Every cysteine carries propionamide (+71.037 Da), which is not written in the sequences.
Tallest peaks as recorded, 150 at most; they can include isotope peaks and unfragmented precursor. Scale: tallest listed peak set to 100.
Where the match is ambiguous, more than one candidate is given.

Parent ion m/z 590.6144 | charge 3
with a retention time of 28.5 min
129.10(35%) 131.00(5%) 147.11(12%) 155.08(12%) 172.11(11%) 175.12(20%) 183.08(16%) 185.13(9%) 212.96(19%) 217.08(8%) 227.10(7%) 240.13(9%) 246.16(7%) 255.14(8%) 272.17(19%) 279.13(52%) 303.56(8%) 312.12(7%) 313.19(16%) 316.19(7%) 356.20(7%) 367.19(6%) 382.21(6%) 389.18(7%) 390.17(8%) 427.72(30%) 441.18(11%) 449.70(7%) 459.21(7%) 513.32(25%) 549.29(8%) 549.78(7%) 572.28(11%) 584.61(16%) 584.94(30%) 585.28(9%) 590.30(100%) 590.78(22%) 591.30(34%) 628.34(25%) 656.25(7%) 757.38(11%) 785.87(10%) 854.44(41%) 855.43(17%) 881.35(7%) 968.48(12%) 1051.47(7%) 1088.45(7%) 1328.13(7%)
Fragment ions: 172.11 [a2] | 175.12 [y1] | 183.08 [b2-17] | 217.08 [internal ES] | 227.10 [internal PE] | 255.14 [y2-17] | 272.17 [y2] | 312.12 [b3-17] | 427.72 [y7^2] | 449.70 [b8-18^2] | 513.32 [y4] | 584.61 [precursor-18^3] | 584.94 [precursor-17^3] | 585.28 [precursor-17^3+i] | 628.34 [y5] | 656.25 [b6-18] | 757.38 [y6] | 785.87 [y13^2] | 854.44 [y7] | 968.48 [y8]
Sequences that fit:
- QAEESEKNPEDQLPR [99%]
Molecular formula: C72H116N22O30
Theoretical neutral mass: 1768.8228 Da
Error: -0.8 ppm
Bond coverage: 8 of 14
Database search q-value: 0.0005
From protein: Raftlin, lipid raft linker 1 (RFTN1, A0AAA9T9U8)
Position in protein: 524-538
Organism: Bos taurus
Residues whose order the peaks leave open: Q1-A2, E3-K7, Q12-L13

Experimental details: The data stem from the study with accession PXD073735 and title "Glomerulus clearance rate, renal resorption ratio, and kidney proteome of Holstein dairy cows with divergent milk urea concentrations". Origin (species): Bos taurus. Conditions of this sample: strain: German Holstein; material: kidney cortex and medulla; medium: total mixed ration, 15% crude protein. Digestion was done with trypsin. MS instrument: Q Exactive HF.